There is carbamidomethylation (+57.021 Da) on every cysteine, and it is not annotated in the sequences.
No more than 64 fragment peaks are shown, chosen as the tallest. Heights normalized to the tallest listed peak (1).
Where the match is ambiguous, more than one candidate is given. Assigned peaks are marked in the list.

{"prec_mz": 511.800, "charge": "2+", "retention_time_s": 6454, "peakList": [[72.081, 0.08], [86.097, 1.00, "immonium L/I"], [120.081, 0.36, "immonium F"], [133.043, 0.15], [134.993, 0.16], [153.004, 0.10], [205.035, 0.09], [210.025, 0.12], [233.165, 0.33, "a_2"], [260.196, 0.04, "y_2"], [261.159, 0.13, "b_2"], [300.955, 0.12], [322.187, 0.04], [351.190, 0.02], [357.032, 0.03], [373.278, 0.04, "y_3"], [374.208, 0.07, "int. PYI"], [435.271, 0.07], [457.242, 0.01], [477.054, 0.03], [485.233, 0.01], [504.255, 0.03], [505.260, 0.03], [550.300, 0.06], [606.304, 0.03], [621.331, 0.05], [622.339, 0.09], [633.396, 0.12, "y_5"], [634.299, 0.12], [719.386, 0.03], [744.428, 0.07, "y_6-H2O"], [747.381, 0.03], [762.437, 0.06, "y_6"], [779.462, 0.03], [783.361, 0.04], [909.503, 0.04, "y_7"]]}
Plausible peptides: {"LFEPYILK": 0.99}
Mods: none | Chemical formula: C52H79N9O12 | Monoisotopic mass: 1021.5848 Da | Share of listed intensity explained: 59% | Organism: Caenorhabditis elegans | Observed mass: 1021.585 Da

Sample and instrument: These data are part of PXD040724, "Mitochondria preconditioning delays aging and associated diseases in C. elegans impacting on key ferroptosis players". Organism: Caenorhabditis elegans. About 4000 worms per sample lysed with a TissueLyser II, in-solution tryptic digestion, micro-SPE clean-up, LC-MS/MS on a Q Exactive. Sample details: material: whole worms; extract: tryptic digest of worm lysate. Proteins were subjected to digestion with trypsin. The instrument in this experiment was Q Exactive.